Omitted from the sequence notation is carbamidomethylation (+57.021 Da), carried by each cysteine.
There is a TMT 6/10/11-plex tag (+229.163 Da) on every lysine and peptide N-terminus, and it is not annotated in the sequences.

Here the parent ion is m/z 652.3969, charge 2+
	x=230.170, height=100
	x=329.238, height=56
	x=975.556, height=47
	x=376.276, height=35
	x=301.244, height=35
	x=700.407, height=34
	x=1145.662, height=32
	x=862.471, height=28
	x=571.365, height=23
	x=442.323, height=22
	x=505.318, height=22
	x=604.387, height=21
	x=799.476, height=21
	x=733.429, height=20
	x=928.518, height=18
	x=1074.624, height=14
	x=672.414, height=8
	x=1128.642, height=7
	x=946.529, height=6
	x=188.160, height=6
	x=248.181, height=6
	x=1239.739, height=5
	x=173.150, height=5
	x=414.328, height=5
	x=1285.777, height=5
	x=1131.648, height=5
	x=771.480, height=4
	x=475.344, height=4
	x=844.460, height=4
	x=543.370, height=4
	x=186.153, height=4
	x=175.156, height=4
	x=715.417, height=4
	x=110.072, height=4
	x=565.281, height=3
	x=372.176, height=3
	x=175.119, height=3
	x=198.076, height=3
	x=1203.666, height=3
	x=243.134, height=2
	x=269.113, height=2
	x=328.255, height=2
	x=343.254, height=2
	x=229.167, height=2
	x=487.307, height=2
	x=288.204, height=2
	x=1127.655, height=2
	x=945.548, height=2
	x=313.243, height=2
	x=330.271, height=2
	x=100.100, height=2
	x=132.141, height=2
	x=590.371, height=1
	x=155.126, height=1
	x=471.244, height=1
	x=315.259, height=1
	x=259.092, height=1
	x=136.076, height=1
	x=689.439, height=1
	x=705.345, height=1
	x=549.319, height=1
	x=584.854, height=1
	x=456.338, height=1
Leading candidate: VIEEVEK
Assignment confidence: 0.99
Chemical formula: C53[13C]8H104N10[15N]2O18; Theoretical neutral mass: 1302.7801 Da; Mass error: -0.6 ppm; Explained intensity: 78%; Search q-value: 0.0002; Source protein: ATP-dependent Clp protease ATP-binding subunit ClpC (clpC, Q99W78); Taxon: Staphylococcus aureus; Residues whose order the peaks leave open: none
Explained peaks: 376.276 (y(1)), 505.318 (y(2)), 604.387 (y(3)), 733.429 (y(4)), 862.471 (y(5)), 975.556 (y(6)), 329.238 (b(1)), 442.323 (b(2)), 571.365 (b(3)), 700.407 (b(4)), 799.476 (b(5)), 928.518 (b(6)), 487.307 (y(2)-H2O), 715.417 (y(4)-H2O), 844.460 (y(5)-H2O), 301.244 (a(1)), 414.328 (a(2)), 543.370 (a(3)), 672.414 (a(4)), 771.480 (a(5)), 243.134 (IE internal), 259.092 (EE internal), 372.176 (IEE internal), 471.244 (IEEV internal), 230.170 (cleaved tag)

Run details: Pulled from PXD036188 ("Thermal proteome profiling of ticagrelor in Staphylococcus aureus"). Source species: Staphylococcus aureus. Sample conditions: tmt mix: ticagrelor doses and temperatures (2D thermal proteome profiling). The peptides come from proteins digested with trypsin. Recorded on Q Exactive.